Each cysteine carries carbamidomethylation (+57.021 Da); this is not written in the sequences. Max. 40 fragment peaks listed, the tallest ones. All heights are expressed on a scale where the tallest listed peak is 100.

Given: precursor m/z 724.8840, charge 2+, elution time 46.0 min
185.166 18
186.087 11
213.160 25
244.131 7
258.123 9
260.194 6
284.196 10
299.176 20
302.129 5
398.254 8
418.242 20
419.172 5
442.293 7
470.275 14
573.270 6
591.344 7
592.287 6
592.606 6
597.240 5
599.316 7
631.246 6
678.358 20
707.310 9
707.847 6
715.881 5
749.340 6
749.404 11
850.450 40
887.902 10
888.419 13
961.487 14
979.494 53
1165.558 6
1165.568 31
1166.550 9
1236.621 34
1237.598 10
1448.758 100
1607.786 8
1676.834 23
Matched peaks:
a2	185.166
b2	213.160
internal-AW	258.123
y2	260.194
b3	284.196
b4	470.275
y5	591.344
b5	599.316
y6	678.358
precursor-H2O++	715.881
y7	749.404
y8	850.450
y9-H2O	961.487
y9	979.494
y10	1165.568
y11	1236.621
precursor	1448.758
Top hit: VLAWETASTTEIK, probability 0.99
Calculated mass: 1447.7559 Da | Precursor error: -1.7 ppm | Bonds covered: 8 of 12 | Observed mass: 1447.753 Da | Order not fixed by the main ion series: V1-L2, T9-E11, I12-K13

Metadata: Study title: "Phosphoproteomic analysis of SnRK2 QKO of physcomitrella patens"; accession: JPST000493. Recorded for this sample: organism: Physcomitrella patens. Enzymatic digestion was performed using trypsin. Instrument for these spectra: TripleTOF 5600.